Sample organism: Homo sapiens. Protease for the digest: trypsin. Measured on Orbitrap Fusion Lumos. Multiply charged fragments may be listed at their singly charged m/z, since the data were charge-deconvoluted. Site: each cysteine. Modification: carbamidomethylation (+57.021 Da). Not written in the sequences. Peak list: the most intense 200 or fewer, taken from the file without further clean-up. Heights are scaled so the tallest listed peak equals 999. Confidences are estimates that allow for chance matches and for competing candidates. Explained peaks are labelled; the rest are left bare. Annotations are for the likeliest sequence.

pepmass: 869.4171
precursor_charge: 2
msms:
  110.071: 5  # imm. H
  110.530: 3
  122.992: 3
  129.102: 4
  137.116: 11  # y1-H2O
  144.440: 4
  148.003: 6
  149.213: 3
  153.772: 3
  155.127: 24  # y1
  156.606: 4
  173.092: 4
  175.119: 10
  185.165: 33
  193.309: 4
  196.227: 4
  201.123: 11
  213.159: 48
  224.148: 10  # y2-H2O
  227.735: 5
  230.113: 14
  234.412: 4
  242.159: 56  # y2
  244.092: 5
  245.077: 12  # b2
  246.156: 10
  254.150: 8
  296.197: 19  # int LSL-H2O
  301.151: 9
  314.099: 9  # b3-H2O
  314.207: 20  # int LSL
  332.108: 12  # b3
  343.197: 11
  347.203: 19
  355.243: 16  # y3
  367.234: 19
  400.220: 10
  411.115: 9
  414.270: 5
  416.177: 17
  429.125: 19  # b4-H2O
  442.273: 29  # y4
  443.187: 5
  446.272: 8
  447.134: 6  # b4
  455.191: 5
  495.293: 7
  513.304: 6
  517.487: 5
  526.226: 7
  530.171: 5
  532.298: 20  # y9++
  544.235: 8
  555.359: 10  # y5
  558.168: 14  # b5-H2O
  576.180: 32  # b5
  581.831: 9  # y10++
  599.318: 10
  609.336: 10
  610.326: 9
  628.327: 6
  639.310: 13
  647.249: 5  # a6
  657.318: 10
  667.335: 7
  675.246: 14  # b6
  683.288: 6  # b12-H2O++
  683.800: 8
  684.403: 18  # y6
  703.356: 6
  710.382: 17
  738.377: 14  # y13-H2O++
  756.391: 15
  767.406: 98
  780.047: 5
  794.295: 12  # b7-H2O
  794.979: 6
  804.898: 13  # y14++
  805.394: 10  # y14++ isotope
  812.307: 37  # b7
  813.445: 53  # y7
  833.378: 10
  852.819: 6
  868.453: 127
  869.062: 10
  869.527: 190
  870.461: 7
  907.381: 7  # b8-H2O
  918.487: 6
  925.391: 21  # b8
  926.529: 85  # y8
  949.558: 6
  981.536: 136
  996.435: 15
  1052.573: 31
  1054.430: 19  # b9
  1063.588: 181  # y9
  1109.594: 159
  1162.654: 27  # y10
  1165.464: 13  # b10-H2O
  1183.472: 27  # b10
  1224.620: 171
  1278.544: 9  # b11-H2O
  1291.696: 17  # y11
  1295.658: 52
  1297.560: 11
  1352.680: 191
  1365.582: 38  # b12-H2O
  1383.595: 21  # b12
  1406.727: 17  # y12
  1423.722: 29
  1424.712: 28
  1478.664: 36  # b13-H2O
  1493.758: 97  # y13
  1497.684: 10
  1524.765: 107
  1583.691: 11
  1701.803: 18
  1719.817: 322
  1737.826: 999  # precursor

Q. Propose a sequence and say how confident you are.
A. EDSDEVHLEELSLSK(+8)
Assignment confidence: 0.99
Lower-ranked matches: none

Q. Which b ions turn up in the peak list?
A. b2, b3, b4, b5, b6, b7, b8, b9, b10 and b12.

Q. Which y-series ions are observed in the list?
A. y1, y2, y3, y4, y5, y6, y7, y8, y9, y10, y11, y12, y13 and y14.

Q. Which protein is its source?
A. Lymphocyte-specific protein 1 (LSP1, P33241), residues 128 to 142.